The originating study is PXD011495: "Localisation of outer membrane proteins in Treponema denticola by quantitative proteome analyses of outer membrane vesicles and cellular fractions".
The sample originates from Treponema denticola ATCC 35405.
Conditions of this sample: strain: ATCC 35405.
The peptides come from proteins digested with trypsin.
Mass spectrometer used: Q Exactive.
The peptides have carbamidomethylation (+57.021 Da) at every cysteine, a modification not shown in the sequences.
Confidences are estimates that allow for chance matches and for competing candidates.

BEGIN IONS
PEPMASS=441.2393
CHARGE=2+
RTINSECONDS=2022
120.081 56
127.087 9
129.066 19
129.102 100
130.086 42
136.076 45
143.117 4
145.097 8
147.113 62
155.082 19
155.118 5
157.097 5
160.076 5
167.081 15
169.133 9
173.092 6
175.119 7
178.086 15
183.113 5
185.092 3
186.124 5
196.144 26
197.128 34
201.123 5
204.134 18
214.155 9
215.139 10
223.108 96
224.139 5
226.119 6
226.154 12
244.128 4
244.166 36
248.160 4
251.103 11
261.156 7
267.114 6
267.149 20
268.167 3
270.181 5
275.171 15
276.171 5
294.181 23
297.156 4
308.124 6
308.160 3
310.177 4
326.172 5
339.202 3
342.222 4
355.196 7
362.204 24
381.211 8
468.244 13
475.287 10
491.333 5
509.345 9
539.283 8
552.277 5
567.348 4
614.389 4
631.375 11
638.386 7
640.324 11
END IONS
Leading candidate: SYGVISAGK
Confidence: probable
Could also be: nothing close
Modifications: none
Elemental formula: C39H64N10O13
Calculated mass: 880.4654 Da
Mass error: -1.6 ppm
Intensity explained: 47%
Cleavages seen: 7 of 8
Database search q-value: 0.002
From protein: Transcriptional coactivator p15 (PC4) C-terminal domain-containing protein (TDE_2571, Q73K20)
Location: 14-22
Organism: Treponema denticola
Order not fixed by the main ion series: S1-Y2
Peak annotations: 129.102 [y1-18]; 223.108 [a2]; 147.113 [y1]; 136.076 [imm. Y]; 130.086 [y1-17]; 362.204 [y4]; 204.134 [y2]; 275.171 [y3]; 631.375 [y7]; 251.103 [b2]; 475.287 [y5]; 308.124 [b3]; 173.092 [y4-17^2]; 270.181 [int GVI]; 186.124 [y2-18]